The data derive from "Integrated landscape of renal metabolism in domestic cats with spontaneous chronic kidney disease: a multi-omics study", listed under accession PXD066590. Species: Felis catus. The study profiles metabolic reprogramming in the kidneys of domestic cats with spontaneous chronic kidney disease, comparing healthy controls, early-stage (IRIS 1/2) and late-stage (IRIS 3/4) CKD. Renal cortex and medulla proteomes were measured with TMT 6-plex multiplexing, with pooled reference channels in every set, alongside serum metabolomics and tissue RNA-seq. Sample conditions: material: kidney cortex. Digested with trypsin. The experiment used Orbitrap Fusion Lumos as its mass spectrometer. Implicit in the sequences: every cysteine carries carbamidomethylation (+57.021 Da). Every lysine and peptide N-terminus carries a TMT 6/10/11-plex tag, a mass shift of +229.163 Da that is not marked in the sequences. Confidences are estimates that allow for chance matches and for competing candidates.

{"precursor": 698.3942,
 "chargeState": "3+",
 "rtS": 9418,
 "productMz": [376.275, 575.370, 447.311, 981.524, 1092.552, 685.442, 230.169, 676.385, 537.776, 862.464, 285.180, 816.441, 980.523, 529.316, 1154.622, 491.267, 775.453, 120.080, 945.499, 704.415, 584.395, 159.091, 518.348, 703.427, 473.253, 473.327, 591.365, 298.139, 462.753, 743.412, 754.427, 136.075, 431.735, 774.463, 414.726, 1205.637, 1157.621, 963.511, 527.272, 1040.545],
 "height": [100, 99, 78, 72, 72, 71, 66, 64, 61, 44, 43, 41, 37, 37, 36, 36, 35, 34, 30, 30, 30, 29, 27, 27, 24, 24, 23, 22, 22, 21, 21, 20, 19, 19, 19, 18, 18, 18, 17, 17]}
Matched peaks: y1 +K 376.275, y2 +A 447.311, y3 +A 518.348, y4 +G 575.370, y5 +Q(+0.98) 704.415, y6 +A 775.453, b3 +EVA 529.316, b4 +F 676.385, b5 +W 862.464, b6 +T 963.511, b7 +E 1092.552, b8 +L 1205.637, b6-H2O 945.499, immonium F 120.080, immonium W 159.091, intact tag 230.169
Match: EVAFWTELLAQ(+0.98)GAAK (0.95)
Error: -0.1 ppm
Intensity explained: 51%
Neutral mass: 2092.161 Da
Order not fixed by the main ion series: E1-A3